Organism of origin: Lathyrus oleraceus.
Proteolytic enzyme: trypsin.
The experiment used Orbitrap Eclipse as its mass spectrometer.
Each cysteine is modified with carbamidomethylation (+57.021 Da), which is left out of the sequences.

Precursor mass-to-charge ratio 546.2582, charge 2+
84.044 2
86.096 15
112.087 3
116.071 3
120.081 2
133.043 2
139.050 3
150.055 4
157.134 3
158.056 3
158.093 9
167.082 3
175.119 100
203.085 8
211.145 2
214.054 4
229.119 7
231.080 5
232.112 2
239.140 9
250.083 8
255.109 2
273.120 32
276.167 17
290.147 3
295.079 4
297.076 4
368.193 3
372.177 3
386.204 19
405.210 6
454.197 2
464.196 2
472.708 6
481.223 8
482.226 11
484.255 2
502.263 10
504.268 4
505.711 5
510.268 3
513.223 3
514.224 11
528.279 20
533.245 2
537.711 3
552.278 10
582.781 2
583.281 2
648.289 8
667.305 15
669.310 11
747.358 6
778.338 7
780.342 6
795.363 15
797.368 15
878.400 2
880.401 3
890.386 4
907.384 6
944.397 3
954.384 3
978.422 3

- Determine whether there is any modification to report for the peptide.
  Modifications to report: none.

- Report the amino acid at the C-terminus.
  It is arginine (R).

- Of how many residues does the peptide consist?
  9 residues long.

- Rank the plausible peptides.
  1. IACVNCQAR: high, 99%

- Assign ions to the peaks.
  imm. Q-NH3 84.044
imm. L/I 86.096
imm. R-NH3 112.087
imm. C(cam) 133.043
a(2) 157.134
y(1)-NH3 158.093
y(1) 175.119
y(7)++ 454.197
y(5) 648.289
y(6) 747.358
y(7) 907.384
y(8) 978.422